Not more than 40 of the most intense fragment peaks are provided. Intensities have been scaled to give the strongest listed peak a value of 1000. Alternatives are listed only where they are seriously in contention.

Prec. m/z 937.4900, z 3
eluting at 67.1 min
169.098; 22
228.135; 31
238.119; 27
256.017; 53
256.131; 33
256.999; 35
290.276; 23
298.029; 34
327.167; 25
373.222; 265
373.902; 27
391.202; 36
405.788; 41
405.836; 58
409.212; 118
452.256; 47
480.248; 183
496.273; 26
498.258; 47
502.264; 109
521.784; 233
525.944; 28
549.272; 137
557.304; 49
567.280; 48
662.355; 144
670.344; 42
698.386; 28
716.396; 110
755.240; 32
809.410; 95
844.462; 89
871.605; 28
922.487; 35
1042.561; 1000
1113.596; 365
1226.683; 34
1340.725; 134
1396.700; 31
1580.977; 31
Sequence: QISPASIELSALEMGGLAPTQTLEPTR (90%)
Modified residues: none
Chemical formula: C121H204N32O42S
Intensity explained: 83%
Cleavages seen: 8 of 26
Protein's organism: Homo sapiens
Precursor neutral mass: 2809.448 Da
Residues the ladder does not order: Q1-M14, P19-T20, T22-L23, P25-R27
Peak annotations:
internal PA: 169.10
internal GGL: 228.14
internal SPA-H2O: 238.12
internal SPA: 256.13
internal PTQ: 327.17
y3: 373.22
b4-NH3: 409.21
b5-NH3: 480.25
internal PASIE: 498.26
y4: 502.26
y9²⁺: 521.78
y10²⁺: 557.30
b6-NH3: 567.28
y13-NH3²⁺: 662.36
internal PTQTLE: 670.34
y6-H2O: 698.39
y6: 716.40
b8-NH3: 809.41
y7: 844.46
b9-NH3: 922.49
y9: 1042.56
y10: 1113.60
y11: 1226.68
y13: 1340.73

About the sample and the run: Organism: Homo sapiens. The sample was digested using trypsin. Fragmentation was done with HCD.